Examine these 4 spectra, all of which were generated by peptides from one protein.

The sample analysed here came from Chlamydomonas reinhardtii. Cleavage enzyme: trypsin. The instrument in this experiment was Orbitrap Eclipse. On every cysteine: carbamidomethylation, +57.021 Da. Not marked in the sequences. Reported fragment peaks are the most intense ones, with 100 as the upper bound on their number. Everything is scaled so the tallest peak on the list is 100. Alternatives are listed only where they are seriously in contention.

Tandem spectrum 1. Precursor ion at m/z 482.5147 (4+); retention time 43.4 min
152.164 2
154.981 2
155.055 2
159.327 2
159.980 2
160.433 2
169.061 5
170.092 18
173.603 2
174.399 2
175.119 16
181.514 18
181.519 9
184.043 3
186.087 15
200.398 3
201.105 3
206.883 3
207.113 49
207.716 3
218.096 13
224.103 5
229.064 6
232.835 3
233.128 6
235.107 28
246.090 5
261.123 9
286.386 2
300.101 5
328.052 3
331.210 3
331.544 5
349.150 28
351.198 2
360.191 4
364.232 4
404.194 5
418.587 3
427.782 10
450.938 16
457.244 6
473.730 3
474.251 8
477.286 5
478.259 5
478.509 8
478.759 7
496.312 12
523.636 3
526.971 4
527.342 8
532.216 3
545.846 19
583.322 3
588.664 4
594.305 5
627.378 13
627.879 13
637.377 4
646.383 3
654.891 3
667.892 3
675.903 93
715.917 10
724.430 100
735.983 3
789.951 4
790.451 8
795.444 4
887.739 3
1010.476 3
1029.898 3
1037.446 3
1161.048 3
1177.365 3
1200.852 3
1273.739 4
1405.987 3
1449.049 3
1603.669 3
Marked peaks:
175.12,y1+ +R
527.34,y4+ +PVR
427.78,y7++ +LLT
496.31,y8++ +H
331.21,y8+++
545.85,y9++ +V
364.23,y9+++
627.38,y10++ +Y
418.59,y10+++
675.90,y11++ +P
450.94,y11+++
724.43,y12++ +P
789.95,y13++ +M
526.97,y13+++
588.66,y15+++ +AN
235.11,b2+ +YA
349.15,b3+ +N
715.92,y12-NH3++
207.11,a2+
478.26,parent-NH3++++
186.09,internal-AN
218.10,internal-NM-CO
233.13,internal-PY-CO
246.09,internal-NM
261.12,internal-PY
360.19,internal-PYV
457.24,internal-PPYV
594.31,internal-PPYVH
478.51,parent-NH3++++ iso1
478.76,parent-NH3++++ iso2
627.88,y10++ iso1
Top hit: YANMPPYVHLLTPVRR (confidence 99%)

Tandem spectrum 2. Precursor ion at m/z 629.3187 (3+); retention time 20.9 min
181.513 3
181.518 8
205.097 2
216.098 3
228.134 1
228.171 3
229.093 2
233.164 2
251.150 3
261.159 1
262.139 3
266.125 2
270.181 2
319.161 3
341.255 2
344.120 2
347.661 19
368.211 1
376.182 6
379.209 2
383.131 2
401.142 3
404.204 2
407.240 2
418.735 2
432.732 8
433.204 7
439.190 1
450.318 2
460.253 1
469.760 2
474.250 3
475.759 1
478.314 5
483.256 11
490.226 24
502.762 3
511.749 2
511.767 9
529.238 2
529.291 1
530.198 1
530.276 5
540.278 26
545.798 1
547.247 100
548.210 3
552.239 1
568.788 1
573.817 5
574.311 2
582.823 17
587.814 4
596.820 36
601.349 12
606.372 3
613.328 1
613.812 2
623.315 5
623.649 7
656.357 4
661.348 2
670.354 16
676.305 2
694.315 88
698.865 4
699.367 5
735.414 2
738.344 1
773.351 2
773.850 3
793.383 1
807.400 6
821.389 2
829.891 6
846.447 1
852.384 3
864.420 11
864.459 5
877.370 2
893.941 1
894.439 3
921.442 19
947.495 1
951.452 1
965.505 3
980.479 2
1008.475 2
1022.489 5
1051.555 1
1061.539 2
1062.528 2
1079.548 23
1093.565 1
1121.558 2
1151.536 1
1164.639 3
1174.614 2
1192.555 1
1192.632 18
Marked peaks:
262.14,y2+ +DK
319.16,y3+ +G
376.18,y4+ +G
433.20,y5+ +G
490.23,y6+ +G
547.25,y7+ +G
694.32,y8+ +F
347.66,y8++
807.40,y9+ +L
404.20,y9++
864.42,y10+ +G
921.44,y11+ +G
1022.49,y12+ +T
511.75,y12++
1151.54,y13+ +E
773.35,y16++ +HQE
829.89,y17++ +I
893.94,y18++ +K
228.17,b2+ +VK
341.26,b3+ +I
478.31,b4+ +H
606.37,b5+ +Q
735.41,b6+ +E
368.21,b6++
864.46,b7+ +E
432.73,b7++
965.51,b8+ +T
483.26,b8++
511.77,b9++ +G
1079.55,b10+ +G
540.28,b10++
1192.63,b11+ +L
596.82,b11++
670.35,b12++ +F
698.87,b13++ +G
529.24,y7-H2O+
676.31,y8-H2O+
846.45,b7-H2O+
947.50,b8-H2O+
474.25,b8-H2O++
502.76,b9-H2O++
1061.54,b10-H2O+
1062.53,b10-NH3+
1174.61,b11-H2O+
587.81,b11-H2O++
661.35,b12-H2O++
450.32,a4+
1051.56,a10+
1164.64,a11+
623.32,parent-H2O+++
623.65,parent-NH3+++
205.10,internal-FG
216.10,internal-TGG
228.13,internal-GGL
229.09,internal-GGGG
233.16,internal-LF-CO
251.15,internal-IH
261.16,internal-LF
266.13,internal-HQ
379.21,internal-IHQ
699.37,b13++ iso1
773.85,y16++ iso1
Top hit: VKIHQEETGGLFGGGGGDK (confidence 99%)

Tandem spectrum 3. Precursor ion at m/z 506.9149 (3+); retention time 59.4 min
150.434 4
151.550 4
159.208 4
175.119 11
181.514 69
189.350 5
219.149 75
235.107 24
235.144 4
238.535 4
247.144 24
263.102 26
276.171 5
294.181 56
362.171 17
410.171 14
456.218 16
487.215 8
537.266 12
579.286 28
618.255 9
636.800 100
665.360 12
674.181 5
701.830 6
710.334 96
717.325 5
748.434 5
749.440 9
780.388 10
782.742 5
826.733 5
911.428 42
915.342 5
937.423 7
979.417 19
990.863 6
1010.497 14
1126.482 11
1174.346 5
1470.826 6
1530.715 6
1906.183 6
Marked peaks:
294.18,y2+ +FK
537.27,y5+ +AGD
665.36,y6+ +K
780.39,y7+ +D
911.43,y8+ +M
456.22,y8++
1010.50,y9+ +V
579.29,y10++ +F
636.80,y11++ +D
710.33,y12++ +F
247.14,b2+ +VF
362.17,b3+ +D
276.17,y2-H2O+
219.15,a2+
235.11,internal-FD-CO
263.10,internal-FD
410.17,internal-FDF
Top hit: VFDFVMDKAGDFK (confidence 99%)

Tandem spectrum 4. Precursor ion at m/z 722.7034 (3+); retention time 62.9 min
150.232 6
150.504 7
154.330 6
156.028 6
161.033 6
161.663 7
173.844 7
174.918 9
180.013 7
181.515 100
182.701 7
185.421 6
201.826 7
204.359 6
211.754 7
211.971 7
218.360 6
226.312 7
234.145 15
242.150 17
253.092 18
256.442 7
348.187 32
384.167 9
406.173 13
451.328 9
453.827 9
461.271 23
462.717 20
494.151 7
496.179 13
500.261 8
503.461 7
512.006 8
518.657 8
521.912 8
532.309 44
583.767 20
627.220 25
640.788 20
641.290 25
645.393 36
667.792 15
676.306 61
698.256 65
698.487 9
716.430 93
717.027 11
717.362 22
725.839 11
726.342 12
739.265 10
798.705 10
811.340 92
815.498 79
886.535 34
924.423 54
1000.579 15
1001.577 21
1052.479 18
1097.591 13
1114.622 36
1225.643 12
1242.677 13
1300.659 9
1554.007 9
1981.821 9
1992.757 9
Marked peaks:
234.15,y2+ +SK
348.19,y3+ +N
461.27,y4+ +L
532.31,y5+ +A
645.39,y6+ +L
716.43,y7+ +A
815.50,y8+ +V
886.54,y9+ +A
1000.58,y10+ +N
1114.62,y11+ +N
1242.68,y12+ +Q
253.09,b2+ +DH
496.18,b4+ +DQ
627.22,b5+ +M
698.26,b6+ +A
811.34,b7+ +L
406.17,b7++
924.42,b8+ +I
462.72,b8++
1052.48,b9+ +Q
583.77,b10++ +N
640.79,b11++ +N
676.31,b12++ +A
725.84,b13++ +V
1097.59,y11-NH3+
1225.64,y12-NH3+
667.79,b12-NH3++
717.03,parent-NH3+++
242.15,internal-IQ
641.29,b11++ iso1
717.36,parent-NH3+++ iso1
726.34,b13++ iso1
Top hit: DHDQMALIQNNAVALALNSK (confidence 99%)

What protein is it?
Ion transport domain-containing protein (CHLRE_10g434600v5, A0A2K3DA34).